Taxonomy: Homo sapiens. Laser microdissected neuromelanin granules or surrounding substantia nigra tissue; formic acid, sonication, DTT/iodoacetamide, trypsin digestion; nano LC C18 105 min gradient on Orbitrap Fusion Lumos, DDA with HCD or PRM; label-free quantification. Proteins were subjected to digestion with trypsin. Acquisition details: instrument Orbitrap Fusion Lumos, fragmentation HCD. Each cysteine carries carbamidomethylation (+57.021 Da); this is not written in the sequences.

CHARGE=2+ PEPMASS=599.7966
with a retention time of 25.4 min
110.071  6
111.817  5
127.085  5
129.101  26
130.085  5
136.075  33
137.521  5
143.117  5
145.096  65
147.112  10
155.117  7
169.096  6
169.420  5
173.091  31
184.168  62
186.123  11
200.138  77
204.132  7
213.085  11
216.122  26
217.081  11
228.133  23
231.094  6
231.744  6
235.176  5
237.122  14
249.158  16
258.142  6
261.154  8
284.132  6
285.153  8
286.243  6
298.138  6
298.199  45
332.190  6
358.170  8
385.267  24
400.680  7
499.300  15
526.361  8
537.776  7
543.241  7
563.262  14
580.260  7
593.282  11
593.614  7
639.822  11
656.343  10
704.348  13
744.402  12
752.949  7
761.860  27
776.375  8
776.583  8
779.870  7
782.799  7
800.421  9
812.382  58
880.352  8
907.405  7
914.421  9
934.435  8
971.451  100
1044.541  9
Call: unknown